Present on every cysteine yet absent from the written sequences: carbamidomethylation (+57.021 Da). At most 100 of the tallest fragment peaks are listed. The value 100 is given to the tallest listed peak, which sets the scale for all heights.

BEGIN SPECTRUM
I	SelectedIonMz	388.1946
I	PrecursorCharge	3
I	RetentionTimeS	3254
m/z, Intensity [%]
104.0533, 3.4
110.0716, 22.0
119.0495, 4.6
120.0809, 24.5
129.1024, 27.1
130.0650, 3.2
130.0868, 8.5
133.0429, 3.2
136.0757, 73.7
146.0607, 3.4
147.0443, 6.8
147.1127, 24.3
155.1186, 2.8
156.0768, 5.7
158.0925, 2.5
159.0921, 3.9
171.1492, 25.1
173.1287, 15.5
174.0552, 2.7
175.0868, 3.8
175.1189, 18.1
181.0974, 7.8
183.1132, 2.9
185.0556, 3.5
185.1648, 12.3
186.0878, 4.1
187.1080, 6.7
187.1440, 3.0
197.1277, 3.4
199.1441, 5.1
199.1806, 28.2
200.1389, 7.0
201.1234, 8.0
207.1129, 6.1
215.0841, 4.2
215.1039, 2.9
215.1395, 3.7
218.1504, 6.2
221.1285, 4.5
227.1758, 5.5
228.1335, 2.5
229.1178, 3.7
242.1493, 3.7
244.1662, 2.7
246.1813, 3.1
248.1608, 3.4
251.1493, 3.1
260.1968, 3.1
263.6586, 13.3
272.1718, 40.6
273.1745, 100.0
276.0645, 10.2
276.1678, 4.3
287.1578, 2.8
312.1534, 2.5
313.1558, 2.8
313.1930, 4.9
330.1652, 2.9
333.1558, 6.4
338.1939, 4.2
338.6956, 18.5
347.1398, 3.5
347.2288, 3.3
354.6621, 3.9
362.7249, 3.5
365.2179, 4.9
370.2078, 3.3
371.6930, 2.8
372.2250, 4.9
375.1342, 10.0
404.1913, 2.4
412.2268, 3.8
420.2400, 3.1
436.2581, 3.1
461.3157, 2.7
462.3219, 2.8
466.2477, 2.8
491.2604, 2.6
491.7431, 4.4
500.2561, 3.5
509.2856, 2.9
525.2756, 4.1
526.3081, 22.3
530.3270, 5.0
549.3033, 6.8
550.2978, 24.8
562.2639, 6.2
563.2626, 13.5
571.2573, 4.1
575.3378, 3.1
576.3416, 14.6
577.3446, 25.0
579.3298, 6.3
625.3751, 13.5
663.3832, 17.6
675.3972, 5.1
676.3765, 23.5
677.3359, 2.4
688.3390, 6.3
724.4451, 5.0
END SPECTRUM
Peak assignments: 136.08: immonium Y | 526.31: y4 | 110.07: immonium H | 175.12: y1 | 625.38: y5 | 263.66: y4^2 | 375.13: internal CDV | 724.45: y6 | 313.19: y5^2 | 372.23: y3-NH3 | 491.74: y8-NH3^2 | 276.17: y2 | 500.26: y8^2 | 362.72: y6^2 | 133.04: immonium C(cam) | 420.24: y7^2 | 509.29: y4-NH3 | 158.09: y1-NH3
Putative IDs:
  YCDVVHLTR (99%)
Modified residues: only the fixed ones | Intensity explained: 23% | Residues whose order the peaks leave open: H6-L7

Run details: Digestion was done with trypsin. Fragmented by HCD.